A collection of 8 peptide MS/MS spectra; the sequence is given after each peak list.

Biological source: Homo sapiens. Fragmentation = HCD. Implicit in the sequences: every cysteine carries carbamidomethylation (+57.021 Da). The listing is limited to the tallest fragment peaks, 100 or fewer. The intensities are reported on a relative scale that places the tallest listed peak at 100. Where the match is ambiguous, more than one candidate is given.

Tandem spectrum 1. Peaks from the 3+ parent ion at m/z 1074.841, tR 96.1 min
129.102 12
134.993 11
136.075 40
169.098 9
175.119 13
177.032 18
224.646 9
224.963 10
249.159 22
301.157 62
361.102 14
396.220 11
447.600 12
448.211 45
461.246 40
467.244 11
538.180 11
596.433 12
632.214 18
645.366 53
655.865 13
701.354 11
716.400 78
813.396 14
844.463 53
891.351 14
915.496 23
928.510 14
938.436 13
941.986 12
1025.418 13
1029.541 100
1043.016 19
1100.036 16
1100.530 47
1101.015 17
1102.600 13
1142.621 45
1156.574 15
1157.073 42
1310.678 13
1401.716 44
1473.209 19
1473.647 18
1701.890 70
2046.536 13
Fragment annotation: {"immonium Y": 136.075, "internal-PA": 169.098, "y1": 175.119, "internal-NPAL": 396.220, "y4": 461.246, "y6": 645.366, "y13^2": 655.865, "y7": 716.400, "y8": 844.463, "b15-17^2": 891.351, "y9": 915.496, "y10": 1029.541, "y21^2": 1100.036, "y11": 1142.621, "y22^2": 1156.574}
Best hit: YCVACQELDSDVDKDNPALNAQAALSQAR 90%
Modifications: only the fixed ones

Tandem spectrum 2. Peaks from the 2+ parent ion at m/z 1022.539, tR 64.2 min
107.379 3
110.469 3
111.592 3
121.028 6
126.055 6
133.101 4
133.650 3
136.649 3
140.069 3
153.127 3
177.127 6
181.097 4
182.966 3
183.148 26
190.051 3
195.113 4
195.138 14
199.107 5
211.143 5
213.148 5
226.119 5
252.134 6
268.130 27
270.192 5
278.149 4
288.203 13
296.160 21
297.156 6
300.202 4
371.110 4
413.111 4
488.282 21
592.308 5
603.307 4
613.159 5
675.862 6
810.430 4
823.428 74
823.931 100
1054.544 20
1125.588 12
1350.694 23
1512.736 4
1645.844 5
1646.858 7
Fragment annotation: {"internal-TP-18": 181.097, "internal-PI-28": 183.148, "internal-PP": 195.113, "internal-TP": 199.107, "internal-PI": 211.143, "internal-PQ": 226.119, "b3-18": 268.130, "y2-18": 270.192, "internal-PPT-18": 278.149, "y2": 288.203, "internal-PPT": 296.160, "internal-PQA": 297.156, "y4": 488.282, "internal-PPTPQA": 592.308, "y5": 603.307, "y13^2": 675.862, "y16^2": 823.428, "y16^2 iso1": 823.931, "y10": 1054.544, "y11": 1125.588, "y13": 1350.694, "y16": 1645.844, "y16 iso1": 1646.858}
Best hit: STPIPPTPQAPSPAVDAEIR 90%
Modifications: none

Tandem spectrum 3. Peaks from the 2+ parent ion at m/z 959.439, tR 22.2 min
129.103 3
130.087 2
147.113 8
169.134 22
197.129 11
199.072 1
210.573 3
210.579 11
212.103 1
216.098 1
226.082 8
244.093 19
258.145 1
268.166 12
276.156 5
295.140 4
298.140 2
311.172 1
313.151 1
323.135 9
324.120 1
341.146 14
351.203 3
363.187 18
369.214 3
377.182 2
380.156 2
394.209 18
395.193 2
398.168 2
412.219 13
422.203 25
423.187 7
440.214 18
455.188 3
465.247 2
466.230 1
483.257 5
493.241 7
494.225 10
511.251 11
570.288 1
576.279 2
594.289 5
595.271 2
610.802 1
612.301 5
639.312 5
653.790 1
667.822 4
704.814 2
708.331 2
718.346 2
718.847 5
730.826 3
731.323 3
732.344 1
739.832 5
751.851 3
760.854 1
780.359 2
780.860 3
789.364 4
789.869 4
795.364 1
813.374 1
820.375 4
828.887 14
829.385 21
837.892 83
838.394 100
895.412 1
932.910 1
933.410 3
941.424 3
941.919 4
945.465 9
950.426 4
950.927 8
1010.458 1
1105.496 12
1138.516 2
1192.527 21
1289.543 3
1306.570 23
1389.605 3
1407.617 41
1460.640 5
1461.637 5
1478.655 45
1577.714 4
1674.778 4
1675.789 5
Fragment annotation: {"a2": 216.098, "b2-18": 226.082, "b2": 244.093, "a3": 313.151, "b3-18": 323.135, "b3-17": 324.120, "b3": 341.146, "b4-18": 422.203, "b4-17": 423.187, "b4": 440.214, "b5-18": 493.241, "b5-17": 494.225, "b5": 511.251, "b6-18": 594.289, "b6-17": 595.271, "b6": 612.301, "y11^2": 653.790, "b7-18": 708.331, "y13-18^2": 730.826, "y13-17^2": 731.323, "y13^2": 739.832, "y14-18^2": 780.359, "y14-17^2": 780.860, "y14^2": 789.364, "y14^2 iso1": 789.869, "b8-18": 795.364, "b8": 813.374, "y15-18^2": 828.887, "y15-17^2": 829.385, "y15^2": 837.892, "y15^2 iso1": 838.394, "y8": 945.465, "precursor-18^2": 950.426, "precursor-17^2": 950.927, "y9": 1105.496, "y10": 1192.527, "y11-17": 1289.543, "y11": 1306.570, "y12-18": 1389.605, "y12": 1407.617, "y13-18": 1460.640, "y13-17": 1461.637, "y13": 1478.655, "y14": 1577.714, "y15": 1674.778, "y15 iso1": 1675.789}
Best hit: ENPVATNSCKSEKLPED 90%
Modifications: only the fixed ones

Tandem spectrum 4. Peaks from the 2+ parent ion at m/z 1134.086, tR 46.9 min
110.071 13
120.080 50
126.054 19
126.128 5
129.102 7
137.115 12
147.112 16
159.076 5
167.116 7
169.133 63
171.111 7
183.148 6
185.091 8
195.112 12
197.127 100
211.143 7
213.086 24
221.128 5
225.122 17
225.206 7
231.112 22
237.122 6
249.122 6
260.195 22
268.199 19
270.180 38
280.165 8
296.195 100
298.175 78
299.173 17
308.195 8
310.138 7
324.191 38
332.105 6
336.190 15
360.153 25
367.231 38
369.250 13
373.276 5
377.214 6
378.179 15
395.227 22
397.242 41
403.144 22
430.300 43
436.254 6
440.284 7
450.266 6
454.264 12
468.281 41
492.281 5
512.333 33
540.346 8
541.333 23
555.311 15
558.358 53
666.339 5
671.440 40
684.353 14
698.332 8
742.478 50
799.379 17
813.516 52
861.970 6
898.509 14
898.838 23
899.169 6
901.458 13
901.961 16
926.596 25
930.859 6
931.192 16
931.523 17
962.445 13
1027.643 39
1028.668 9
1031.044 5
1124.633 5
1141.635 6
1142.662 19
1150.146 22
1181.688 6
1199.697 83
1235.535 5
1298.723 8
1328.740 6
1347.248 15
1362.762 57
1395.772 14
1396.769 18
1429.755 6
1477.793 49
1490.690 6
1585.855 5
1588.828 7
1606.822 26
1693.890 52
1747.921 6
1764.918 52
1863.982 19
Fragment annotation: {"y1-18": 129.102, "y1": 147.112, "y2": 260.195, "internal-SED": 332.105, "internal-LAAI": 369.250, "y3": 373.276, "internal-ASED": 403.144, "y4": 430.300, "y5-17": 541.333, "y5": 558.358, "y6": 671.440, "y7": 742.478, "y8": 813.516, "y9": 926.596, "y10": 1027.643, "y20-17^2": 1031.044, "y11": 1142.662, "y12-18": 1181.688, "y12": 1199.697, "y13": 1362.762, "y14": 1477.793, "y15-18": 1588.828, "y15": 1606.822, "y17": 1764.918, "y18": 1863.982}
Best hit: [Acetyl]-M[Oxidation]TLVASEDYGDTLAAIQGLLK 90%
Modifications: acetylation on the N-terminus and oxidation on M1

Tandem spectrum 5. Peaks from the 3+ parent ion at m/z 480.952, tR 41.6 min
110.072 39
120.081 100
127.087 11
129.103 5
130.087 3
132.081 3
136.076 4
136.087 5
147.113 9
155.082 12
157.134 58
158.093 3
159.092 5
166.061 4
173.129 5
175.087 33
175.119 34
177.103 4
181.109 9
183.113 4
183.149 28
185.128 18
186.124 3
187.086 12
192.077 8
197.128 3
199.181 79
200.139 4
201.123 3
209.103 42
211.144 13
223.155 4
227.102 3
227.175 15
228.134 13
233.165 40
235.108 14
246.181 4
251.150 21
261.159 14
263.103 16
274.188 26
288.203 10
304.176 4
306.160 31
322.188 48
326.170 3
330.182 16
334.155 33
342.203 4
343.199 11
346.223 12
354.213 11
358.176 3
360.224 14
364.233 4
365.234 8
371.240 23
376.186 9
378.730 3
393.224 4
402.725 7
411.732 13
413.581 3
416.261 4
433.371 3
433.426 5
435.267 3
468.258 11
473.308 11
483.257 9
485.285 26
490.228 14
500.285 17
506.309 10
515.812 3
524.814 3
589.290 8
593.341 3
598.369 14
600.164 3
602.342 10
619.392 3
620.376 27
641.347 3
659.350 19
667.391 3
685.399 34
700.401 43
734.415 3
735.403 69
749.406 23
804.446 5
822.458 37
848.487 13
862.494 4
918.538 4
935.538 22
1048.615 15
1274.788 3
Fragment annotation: {"immonium H": 110.072, "a2": 157.134, "y1-17": 158.093, "y1": 175.119, "b2": 185.128, "y3^2": 186.124, "y2": 274.188, "internal-IAH": 322.188, "y6^2": 343.199, "y3-17": 354.213, "internal-HLI": 364.233, "y3": 371.240, "b7^2": 378.730, "b4": 393.224, "y7-18^2": 402.725, "y7^2": 411.732, "y4-17": 468.258, "y4": 485.285, "b5": 506.309, "y9-18^2": 515.812, "y9^2": 524.814, "y10^2": 593.341, "y5": 598.369, "b6": 619.392, "y6-18": 667.391, "y6": 685.399, "y7-18": 804.446, "y7": 822.458, "y8": 935.538}
Best hit: AIAHLIHSLNPVR 99%
Modifications: none

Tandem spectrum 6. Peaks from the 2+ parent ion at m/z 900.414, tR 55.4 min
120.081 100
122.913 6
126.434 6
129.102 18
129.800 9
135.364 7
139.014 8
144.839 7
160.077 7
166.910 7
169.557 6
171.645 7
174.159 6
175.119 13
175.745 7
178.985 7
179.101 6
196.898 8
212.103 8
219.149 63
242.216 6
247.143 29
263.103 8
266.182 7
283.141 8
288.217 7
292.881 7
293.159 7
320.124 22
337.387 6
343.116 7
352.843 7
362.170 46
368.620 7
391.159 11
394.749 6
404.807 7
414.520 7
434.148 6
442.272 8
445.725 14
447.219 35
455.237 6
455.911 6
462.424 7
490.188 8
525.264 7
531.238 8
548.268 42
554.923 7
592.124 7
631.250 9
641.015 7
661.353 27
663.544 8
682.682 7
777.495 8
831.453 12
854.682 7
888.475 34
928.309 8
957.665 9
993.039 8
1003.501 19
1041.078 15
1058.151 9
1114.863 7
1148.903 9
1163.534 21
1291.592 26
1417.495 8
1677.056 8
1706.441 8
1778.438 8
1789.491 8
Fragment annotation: {"immonium F": 120.081, "y1-18": 129.102, "a2": 219.149, "b2": 247.143, "internal-DF": 263.103, "internal-DFG": 320.124, "b3": 362.170, "internal-DFGA": 391.159, "y4": 447.219, "y5-17": 531.238, "y5": 548.268, "y6": 661.353, "y8": 831.453, "y9": 888.475, "y10": 1003.501, "y11": 1163.534, "y13": 1291.592}
Best hit: FVDFGACDGGLLTGNEK 99%
Modifications: only the fixed ones

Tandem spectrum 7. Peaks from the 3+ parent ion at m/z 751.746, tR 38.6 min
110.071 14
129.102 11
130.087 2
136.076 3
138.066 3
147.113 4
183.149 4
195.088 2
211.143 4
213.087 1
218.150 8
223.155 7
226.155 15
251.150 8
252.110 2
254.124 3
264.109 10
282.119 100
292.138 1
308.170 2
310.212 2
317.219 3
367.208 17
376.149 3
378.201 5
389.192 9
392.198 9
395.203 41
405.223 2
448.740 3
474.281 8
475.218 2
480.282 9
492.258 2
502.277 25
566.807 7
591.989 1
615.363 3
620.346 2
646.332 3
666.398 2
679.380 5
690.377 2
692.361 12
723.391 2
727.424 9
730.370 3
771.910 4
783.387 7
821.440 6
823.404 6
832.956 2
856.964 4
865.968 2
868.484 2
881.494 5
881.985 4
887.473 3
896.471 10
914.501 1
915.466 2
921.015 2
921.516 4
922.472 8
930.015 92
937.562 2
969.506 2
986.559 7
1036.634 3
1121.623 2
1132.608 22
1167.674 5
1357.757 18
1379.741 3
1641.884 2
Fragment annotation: {"immonium H": 110.071, "y1-18": 129.102, "y1-17": 130.087, "immonium Y": 136.076, "y1": 147.113, "internal-IP-28": 183.149, "internal-GH": 195.088, "internal-IP": 211.143, "internal-PD": 213.087, "y2": 218.150, "internal-HI-28": 223.155, "internal-PK": 226.155, "internal-HI": 251.150, "a3": 254.124, "b3-18": 264.109, "b3": 282.119, "internal-PGH": 292.138, "internal-GHI": 308.170, "internal-PIV": 310.212, "y3": 317.219, "a4": 367.208, "internal-PDY": 376.149, "internal-PPGH": 389.192, "b8^2": 392.198, "b4": 395.203, "internal-GHIP": 405.223, "b9^2": 448.740, "internal-PDYV": 475.218, "y4": 480.282, "b5": 492.258, "internal-PPGHI": 502.277, "y10^2": 566.807, "b7": 646.332, "internal-PKPIVM": 666.398, "y12^2": 679.380, "y6": 692.361, "b8": 783.387, "y7": 823.404, "y15^2": 832.956, "a9": 868.484, "y16^2": 881.494, "b17^2": 887.473, "b9": 896.471, "y17-18^2": 921.015, "y17-18^2 iso1": 921.516, "y8": 922.472, "y17^2": 930.015, "y18^2": 986.559, "b11": 1121.623, "y10": 1132.608, "y12": 1357.757, "b16-17": 1641.884}
Best hit: SGHIPPGHIPKPIVMPDYVAK 99%
Modifications: none

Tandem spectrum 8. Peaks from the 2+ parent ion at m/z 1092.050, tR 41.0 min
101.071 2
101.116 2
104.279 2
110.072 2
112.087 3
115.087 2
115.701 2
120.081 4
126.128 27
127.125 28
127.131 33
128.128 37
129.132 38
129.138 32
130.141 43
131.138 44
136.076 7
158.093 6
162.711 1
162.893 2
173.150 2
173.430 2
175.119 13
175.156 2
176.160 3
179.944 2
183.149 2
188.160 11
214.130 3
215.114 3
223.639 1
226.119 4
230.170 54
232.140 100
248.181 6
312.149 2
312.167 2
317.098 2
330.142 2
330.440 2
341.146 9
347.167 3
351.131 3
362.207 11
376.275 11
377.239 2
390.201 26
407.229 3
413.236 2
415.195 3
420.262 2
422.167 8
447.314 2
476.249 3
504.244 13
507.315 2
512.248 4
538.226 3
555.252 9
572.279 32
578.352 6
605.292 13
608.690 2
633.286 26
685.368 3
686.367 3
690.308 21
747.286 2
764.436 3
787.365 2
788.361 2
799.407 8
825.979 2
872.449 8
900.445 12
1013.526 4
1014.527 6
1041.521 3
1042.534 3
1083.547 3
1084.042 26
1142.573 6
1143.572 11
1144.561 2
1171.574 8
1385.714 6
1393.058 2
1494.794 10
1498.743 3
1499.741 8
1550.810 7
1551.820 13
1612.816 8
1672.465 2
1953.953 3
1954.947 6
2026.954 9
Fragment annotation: {"immonium Q": 101.071, "immonium R-17": 112.087, "y1-17": 158.093, "y1": 175.119, "y2-18": 214.130, "y2-17": 215.114, "y2": 232.140, "y3-17": 330.142, "internal-PQN[Deamidated]": 341.146, "y3": 347.167, "y5-17": 555.252, "y5": 572.279, "y6": 685.368, "y7": 799.407, "b9": 1013.526, "y9": 1041.521, "precursor-17^2": 1083.547, "b10": 1142.573, "b13": 1498.743, "y14": 1550.810, "y14 iso1": 1551.820, "y17": 1953.953, "y17 iso1": 1954.947}
Best hit: TKCNEGPILELENLPQN[Deamidated]GR 90%
Modifications: deamidation on N17